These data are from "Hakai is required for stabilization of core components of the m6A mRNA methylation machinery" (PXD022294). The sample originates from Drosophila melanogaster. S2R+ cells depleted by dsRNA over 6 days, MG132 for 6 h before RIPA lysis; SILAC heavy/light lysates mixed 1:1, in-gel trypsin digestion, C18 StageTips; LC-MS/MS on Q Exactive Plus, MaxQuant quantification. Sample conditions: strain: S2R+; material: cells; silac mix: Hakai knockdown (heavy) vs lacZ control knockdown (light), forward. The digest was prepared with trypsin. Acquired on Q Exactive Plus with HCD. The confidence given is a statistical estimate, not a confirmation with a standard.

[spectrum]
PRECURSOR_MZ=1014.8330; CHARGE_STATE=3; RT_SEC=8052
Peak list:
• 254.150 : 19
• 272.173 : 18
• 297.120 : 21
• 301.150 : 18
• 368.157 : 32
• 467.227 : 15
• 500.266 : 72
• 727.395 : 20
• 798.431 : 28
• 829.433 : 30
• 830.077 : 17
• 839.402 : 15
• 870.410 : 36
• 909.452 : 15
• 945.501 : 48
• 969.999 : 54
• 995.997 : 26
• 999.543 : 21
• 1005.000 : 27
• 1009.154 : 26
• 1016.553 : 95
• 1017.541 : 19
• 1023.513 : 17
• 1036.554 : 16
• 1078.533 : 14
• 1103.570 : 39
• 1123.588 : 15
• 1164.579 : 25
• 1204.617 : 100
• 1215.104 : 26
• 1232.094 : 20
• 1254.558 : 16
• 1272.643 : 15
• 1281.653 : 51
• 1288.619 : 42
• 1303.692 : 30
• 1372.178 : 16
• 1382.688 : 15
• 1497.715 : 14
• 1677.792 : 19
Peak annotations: {"y2 +PR": 272.173, "y4 +PM": 500.266, "y6 +NL": 727.395, "y7 +A": 798.431, "y8 +F": 945.501, "y10 +SA": 1103.570, "y11 +T": 1204.617, "y12 +V": 1303.692, "b13": 1382.688, "b14 +D": 1497.715, "b16++ +NQ": 870.410, "b3-H2O": 254.150, "p-NH3+++": 1009.154}
Call: VTAPAKDLENEDVDNQVTSAFANLPMPR [probable]
Elemental formula: C130H208N36O46S; Theoretical neutral mass: 3041.4764 Da; Error: +0.2 ppm; Intensity explained: 40%; Protein's organism: Drosophila melanogaster; Measured neutral mass: 3041.477 Da